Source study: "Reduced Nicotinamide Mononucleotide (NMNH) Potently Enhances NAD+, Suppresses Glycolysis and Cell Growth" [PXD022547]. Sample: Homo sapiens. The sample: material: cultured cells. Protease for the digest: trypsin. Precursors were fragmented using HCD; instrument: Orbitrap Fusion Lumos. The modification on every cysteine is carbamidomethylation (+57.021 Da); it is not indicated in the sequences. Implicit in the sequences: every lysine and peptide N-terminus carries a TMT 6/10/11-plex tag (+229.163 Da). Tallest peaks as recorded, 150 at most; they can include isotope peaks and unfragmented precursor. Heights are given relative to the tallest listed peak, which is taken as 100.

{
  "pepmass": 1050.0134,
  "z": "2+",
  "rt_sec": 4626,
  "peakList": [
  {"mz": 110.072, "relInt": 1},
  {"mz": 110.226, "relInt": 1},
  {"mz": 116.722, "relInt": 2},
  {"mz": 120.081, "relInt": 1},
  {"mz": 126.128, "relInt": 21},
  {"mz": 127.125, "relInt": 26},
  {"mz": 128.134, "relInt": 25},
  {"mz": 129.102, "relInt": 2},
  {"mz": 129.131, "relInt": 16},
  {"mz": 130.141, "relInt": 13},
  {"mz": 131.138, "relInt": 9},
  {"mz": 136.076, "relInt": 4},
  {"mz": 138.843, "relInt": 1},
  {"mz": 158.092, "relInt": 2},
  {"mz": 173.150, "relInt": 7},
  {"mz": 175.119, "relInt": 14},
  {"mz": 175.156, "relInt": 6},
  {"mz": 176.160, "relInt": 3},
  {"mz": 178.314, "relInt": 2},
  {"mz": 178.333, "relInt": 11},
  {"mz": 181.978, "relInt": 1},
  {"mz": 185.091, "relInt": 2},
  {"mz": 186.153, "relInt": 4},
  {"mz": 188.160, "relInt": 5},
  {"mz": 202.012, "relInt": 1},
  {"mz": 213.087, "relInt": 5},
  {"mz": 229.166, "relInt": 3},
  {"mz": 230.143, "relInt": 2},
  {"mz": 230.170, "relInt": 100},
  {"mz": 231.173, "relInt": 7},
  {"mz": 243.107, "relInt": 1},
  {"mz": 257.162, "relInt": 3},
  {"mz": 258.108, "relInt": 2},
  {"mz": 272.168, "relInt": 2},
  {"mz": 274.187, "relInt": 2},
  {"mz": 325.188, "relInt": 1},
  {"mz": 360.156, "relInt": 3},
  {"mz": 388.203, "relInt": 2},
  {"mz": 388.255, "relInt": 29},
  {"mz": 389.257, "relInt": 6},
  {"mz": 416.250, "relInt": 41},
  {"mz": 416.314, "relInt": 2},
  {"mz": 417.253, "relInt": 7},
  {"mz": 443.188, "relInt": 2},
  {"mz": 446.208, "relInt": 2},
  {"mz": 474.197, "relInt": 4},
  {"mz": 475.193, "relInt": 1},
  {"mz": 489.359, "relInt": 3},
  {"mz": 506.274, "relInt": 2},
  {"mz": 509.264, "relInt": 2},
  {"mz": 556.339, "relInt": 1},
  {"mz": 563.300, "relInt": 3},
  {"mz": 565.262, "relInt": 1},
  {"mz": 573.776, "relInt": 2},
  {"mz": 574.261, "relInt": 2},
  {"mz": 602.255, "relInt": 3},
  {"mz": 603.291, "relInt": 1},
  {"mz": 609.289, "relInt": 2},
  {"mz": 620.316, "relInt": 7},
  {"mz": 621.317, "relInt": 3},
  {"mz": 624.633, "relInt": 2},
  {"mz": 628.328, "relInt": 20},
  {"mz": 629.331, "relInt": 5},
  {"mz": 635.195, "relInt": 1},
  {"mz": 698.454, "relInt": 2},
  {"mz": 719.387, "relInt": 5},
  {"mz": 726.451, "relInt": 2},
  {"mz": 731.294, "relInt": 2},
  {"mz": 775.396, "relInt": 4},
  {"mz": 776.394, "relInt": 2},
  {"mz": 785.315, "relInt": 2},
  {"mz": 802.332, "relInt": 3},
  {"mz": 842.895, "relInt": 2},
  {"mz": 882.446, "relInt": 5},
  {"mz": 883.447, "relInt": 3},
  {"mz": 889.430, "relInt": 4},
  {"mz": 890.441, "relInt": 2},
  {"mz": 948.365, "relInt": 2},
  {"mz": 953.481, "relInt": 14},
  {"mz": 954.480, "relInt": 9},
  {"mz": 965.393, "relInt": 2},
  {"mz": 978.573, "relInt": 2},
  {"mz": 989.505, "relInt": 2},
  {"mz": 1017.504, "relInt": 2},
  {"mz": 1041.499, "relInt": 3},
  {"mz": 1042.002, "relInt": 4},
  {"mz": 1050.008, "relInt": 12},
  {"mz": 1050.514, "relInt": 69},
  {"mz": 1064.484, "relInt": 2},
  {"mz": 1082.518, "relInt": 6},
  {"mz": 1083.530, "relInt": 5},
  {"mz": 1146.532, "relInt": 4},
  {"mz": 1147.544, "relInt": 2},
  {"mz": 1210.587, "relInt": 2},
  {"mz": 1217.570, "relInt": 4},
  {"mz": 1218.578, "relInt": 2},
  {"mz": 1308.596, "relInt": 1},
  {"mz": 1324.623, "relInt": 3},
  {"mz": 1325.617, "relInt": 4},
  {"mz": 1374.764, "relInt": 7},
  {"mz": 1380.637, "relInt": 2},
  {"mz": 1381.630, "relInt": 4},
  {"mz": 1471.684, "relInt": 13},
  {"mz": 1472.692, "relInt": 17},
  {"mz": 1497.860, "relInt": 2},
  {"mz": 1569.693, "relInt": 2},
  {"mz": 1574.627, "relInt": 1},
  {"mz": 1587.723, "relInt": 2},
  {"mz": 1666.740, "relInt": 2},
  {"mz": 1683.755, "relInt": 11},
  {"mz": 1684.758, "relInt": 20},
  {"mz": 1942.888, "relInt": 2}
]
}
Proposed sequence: WPDFNQEAYVGGTMVR
Est. probability: 99%
Elemental formula: C92[13C]4H140N23[15N]O27S; Precursor mass error: -1.1 ppm; Bonds covered: 13 of 15; From protein: Polypeptide N-acetylgalactosaminyltransferase 2 (GALNT2, Q10471); Order not shown by the fragments: P2-D3, T13-M14
Fragment ions:
120.081 F immonium
126.128 reporter
127.125 reporter
128.134 reporter
129.131 reporter
130.141 reporter
131.138 reporter
136.076 Y immonium
158.092 y1-NH3
175.119 y1
185.091 internal PD-CO
213.087 internal PD
230.170 tag ion
231.173 tag ion M+1
243.107 internal NQ
257.162 y2-NH3
258.108 internal QE
274.187 y2
360.156 internal PDF
388.203 y3-NH3
388.255 a1
389.257 a1 M+1
416.250 b1
417.253 b1 M+1
443.188 internal NQEA
474.197 internal PDFN
506.274 y4
563.300 y5
602.255 internal PDFNQ
603.291 y6-NH3
620.316 y6
621.317 y6 M+1
628.328 b3
629.331 b3 M+1
719.387 y7
731.294 internal PDFNQE
775.396 b4
776.394 b4 M+1
882.446 y8
883.447 y8 M+1
889.430 b5
890.441 b5 M+1
953.481 y9
954.480 y9 M+1
989.505 a6
1017.504 b6
1041.499 p-NH3²⁺
1042.002 p-NH3²⁺ M+1
1050.008 p²⁺
1082.518 y10
1083.530 y10 M+1
1146.532 b7
1147.544 b7 M+1
1210.587 y11
1217.570 b8
1218.578 b8 M+1
1324.623 y12
1325.617 y12 M+1
1380.637 b9
1471.684 y13
1472.692 y13 M+1
1569.693 y14-NH3
1666.740 y15-NH3
1683.755 y15
1684.758 y15 M+1